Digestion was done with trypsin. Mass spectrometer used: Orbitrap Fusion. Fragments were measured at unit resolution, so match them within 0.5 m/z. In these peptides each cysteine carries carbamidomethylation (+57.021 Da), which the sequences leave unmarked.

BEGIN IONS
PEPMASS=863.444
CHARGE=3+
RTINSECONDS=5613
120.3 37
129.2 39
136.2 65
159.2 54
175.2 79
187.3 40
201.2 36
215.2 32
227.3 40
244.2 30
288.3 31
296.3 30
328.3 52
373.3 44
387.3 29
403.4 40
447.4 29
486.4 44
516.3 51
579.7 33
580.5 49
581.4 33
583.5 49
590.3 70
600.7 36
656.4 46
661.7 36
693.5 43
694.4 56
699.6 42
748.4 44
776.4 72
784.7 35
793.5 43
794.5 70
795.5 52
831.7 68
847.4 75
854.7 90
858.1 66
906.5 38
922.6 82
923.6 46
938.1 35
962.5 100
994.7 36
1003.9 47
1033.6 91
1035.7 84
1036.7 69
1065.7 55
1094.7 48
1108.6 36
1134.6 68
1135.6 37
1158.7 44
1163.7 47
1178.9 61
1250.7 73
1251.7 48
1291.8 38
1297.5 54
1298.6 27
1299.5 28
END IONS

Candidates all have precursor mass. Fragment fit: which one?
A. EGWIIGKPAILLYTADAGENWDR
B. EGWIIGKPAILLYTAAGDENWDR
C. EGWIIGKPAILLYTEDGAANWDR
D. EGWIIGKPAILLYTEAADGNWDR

EGWIIGKPAILLYTADAGENWDR, candidate A. Count the b and y ions that match: 19 for A, 16 for B, 16 for C and 15 for D.

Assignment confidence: 98%
Annotated peaks:
* 175.2 = y1+
* 590.3 = y4+
* 776.4 = y6+
* 847.4 = y7+
* 962.5 = y8+
* 1033.6 = y9+
* 1134.6 = y10+
* 854.7 = y15++
* 1108.6 = y20++
* 187.3 = b2+
* 373.3 = b3+
* 486.4 = b4+
* 656.4 = b6+
* 1065.7 = b10+
* 1178.9 = b11+
* 1291.8 = b12+
* 136.2 = imm(Y)
* 159.2 = imm(W)
* 1135.6 = y10+ 13C